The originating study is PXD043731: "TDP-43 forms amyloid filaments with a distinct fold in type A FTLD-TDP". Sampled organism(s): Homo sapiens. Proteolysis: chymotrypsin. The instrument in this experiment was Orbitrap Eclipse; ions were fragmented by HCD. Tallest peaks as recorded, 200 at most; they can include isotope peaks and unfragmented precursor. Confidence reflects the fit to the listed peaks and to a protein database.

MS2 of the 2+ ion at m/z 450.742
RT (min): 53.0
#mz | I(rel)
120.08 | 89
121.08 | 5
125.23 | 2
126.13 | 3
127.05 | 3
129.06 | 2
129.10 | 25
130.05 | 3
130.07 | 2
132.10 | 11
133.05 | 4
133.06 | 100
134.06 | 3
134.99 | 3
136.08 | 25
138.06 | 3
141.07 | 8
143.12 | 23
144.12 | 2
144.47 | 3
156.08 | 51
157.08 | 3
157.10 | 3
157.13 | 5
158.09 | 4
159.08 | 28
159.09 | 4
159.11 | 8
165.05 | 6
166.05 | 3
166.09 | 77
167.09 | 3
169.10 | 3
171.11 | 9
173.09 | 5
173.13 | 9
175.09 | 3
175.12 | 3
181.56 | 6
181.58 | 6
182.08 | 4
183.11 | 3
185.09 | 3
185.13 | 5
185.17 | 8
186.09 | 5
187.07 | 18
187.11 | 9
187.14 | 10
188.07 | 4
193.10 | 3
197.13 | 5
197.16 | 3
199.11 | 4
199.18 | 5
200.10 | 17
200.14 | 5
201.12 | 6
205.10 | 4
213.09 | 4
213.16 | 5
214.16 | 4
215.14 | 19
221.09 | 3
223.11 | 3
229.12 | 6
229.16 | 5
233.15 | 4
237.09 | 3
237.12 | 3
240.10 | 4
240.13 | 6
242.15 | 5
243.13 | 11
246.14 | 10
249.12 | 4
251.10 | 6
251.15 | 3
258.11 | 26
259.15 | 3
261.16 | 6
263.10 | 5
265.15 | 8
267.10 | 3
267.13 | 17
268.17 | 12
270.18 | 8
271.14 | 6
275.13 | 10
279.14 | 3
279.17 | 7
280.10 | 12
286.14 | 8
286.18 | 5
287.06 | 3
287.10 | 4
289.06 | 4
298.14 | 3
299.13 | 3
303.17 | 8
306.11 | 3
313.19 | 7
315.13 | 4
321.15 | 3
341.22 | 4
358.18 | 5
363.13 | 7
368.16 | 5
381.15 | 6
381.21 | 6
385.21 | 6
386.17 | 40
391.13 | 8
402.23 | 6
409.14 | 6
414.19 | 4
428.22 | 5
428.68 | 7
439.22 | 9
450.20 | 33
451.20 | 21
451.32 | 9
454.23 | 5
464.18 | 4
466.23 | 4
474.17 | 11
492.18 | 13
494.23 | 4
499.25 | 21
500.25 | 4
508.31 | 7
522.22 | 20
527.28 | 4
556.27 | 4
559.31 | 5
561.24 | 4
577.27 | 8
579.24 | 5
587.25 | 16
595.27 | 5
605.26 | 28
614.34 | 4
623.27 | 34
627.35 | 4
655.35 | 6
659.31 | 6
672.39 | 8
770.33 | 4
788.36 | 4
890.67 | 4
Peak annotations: 133.06 (y1); 134.06 (y1 isotope); 159.08 (a2); 187.07 (b2); 229.12 (y2-NH3); 240.10 (b3-H2O); 246.14 (y2); 258.11 (b3); 270.18 (int(IVG)); 271.14 (int(AAQ)); 286.14 (y3-NH3); 303.17 (y3); 313.19 (int(AQI)); 341.22 (int(QIV)); 358.18 (a4); 368.16 (b4-H2O); 385.21 (y4-NH3); 386.17 (b4); 402.23 (y4); 499.25 (b5); 500.25 (b5 isotope); 627.35 (a7); 655.35 (b7)
Sequence: DAAQIVGLN (0.99)
PTMs: none; Molecular formula: C38H65N11O14; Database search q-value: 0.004; From protein: Heat shock protein 105 kDa (HSPH1, Q92598); Residues: 158-166; Organism: Homo sapiens; Termini: one end was not made by the enzyme